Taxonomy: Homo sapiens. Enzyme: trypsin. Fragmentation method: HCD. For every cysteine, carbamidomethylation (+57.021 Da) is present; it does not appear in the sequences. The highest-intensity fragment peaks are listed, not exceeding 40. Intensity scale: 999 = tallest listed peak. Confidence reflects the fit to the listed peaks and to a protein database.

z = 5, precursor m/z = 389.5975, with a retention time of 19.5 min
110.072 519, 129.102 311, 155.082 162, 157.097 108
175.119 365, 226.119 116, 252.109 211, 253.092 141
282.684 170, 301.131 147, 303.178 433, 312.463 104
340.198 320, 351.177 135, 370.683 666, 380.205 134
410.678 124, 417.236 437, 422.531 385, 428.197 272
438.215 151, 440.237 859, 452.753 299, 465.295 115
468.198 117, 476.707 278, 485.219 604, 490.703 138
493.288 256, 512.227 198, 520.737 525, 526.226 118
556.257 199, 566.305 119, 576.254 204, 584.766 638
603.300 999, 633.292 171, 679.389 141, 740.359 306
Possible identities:
  LKNHVSPGAANDHYHQR (secure, 99%)
Mods: none | Chemical formula: C83H126N30O25 | Calculated monoisotopic mass: 1942.9510 Da | Mass error: +0.0 ppm | Intensity explained: 89% | Backbone bonds with an ion: 12 of 16 | Protein match: Neuropeptide Y receptor type 2 (NPY2R, P49146) | Order not fixed by the main ion series: L1-H4, V5-S6
Fragment annotation: imm. H = 110.07, internal PG = 155.08, y1 = 175.12, internal PGA = 226.12, internal NH = 252.11, internal DH = 253.09, internal HY = 301.13, y2 = 303.18, b6^2+ = 340.20, internal NHV = 351.18, y5^2+ = 370.68, internal KNH = 380.21, b8^2+ = 417.24, y11^3+ = 422.53, y6^2+ = 428.20, y3 = 440.24, b9^2+ = 452.75, a4 = 465.30, y7-17^2+ = 476.71, y7^2+ = 485.22, b4 = 493.29, y8-17^2+ = 512.23, y8^2+ = 520.74, internal PGAAND = 526.23, y9^2+ = 556.26, y10-17^2+ = 576.25, y10^2+ = 584.77, y4 = 603.30, y11^2+ = 633.29, b6 = 679.39, y5 = 740.36